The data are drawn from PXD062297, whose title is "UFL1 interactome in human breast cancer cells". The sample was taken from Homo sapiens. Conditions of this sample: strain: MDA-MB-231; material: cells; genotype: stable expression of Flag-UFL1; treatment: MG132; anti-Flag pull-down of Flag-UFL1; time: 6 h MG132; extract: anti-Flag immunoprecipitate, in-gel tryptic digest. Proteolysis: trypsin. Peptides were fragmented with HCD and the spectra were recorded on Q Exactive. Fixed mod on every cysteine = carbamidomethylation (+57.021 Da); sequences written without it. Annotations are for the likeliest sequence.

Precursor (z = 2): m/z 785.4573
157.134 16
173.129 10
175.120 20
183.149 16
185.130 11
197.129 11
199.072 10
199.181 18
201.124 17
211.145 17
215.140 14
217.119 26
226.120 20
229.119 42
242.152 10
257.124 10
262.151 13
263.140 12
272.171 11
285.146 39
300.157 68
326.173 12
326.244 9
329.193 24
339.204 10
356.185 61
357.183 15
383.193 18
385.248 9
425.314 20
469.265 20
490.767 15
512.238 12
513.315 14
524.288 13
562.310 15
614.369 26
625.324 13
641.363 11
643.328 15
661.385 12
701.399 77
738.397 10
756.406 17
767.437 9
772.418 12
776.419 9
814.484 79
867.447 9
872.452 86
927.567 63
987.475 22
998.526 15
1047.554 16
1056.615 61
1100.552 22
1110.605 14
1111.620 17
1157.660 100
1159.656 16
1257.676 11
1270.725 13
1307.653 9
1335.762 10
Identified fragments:
175.12 → y(1) +R
272.17 → y(2) +P
329.19 → y(3) +G
513.32 → y(5) +AL
614.37 → y(6) +T
701.40 → y(7) +S
814.48 → y(8) +L
927.57 → y(9) +L
1056.62 → y(10) +E
1157.66 → y(11) +T
1270.73 → y(12) +L
229.12 → b(2) +LD
300.16 → b(3) +A
643.33 → b(6) +LTE
756.41 → b(7) +L
625.32 → b(6)-H2O
738.40 → b(7)-H2O
1110.61 → b(11)-H2O
201.12 → a(2)
157.13 → internal AL-CO
185.13 → internal AL
197.13 → internal LT-H2O
215.14 → internal LT
242.15 → internal ALG
339.20 → internal ALGP
What it could be:
- LDALTELLSTALGPR 0.90
Modifications: none
Calculated mass: 1568.8774 Da
Error: +14.4 ppm
Intensity explained: 52%
Source protein: Intermediate conductance calcium-activated potassium channel protein 4 (KCNN4, O15554)
Location: 403-417
Measured neutral mass: 1568.900 Da
Stretches of unproven order: L1-D2, A11-L12